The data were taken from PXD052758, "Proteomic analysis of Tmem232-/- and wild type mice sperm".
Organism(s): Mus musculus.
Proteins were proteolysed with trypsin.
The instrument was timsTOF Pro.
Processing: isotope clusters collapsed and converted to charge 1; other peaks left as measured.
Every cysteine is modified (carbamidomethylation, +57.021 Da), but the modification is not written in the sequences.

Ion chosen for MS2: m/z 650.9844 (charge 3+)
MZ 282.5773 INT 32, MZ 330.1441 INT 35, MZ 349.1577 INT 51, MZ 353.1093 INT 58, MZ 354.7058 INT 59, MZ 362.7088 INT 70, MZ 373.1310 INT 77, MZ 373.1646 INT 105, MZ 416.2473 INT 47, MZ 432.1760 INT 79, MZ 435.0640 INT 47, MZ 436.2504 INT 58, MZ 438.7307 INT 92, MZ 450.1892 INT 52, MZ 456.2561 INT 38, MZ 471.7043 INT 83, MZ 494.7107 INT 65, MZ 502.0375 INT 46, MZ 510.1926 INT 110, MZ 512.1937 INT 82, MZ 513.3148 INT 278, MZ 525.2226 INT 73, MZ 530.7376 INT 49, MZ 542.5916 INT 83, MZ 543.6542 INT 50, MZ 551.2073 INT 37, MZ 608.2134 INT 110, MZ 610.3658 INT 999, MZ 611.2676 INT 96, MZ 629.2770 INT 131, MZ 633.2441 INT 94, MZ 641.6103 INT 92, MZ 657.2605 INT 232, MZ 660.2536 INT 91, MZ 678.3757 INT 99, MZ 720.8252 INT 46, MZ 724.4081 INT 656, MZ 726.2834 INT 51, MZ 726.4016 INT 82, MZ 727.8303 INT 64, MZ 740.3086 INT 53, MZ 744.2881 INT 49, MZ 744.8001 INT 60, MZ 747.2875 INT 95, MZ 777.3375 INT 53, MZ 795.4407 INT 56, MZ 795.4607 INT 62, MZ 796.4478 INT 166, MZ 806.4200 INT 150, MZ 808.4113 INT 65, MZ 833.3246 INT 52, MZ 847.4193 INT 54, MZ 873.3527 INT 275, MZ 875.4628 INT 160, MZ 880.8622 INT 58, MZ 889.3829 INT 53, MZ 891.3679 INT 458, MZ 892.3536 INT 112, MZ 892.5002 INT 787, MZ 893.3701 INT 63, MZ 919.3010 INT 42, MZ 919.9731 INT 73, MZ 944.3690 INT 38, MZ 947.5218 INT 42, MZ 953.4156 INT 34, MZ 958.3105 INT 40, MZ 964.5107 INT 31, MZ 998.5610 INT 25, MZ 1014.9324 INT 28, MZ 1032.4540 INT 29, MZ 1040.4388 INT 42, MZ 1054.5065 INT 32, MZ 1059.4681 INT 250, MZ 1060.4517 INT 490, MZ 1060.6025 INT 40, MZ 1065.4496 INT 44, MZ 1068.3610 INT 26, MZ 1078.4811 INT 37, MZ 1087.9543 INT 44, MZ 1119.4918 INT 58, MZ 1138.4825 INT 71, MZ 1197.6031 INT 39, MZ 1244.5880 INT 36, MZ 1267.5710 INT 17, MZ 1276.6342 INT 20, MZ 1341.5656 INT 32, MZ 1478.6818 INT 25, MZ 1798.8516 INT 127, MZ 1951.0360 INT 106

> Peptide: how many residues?
Peptide length = 17 residues.

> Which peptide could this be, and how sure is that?
DQEHFSFPAPANPPLQR (high, 99%)

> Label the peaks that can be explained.
362.7088 -> y6^2, 373.1310 -> b3, 494.7107 -> b8^2, 510.1926 -> b4, 513.3148 -> y4, 610.3658 -> y5, 657.2605 -> b5, 724.4081 -> y6, 726.2834 -> b6-H2O, 744.2881 -> b6, 795.4407 -> y7, 873.3527 -> b7-H2O, 875.4628 -> y8-NH3, 891.3679 -> b7, 892.5002 -> y8, 1059.4681 -> b9, 1060.6025 -> y10, 1138.4825 -> b10-H2O, 1341.5656 -> b12

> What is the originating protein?
Serine/threonine-protein kinase A-Raf (Araf, P04627), residues 193 to 209.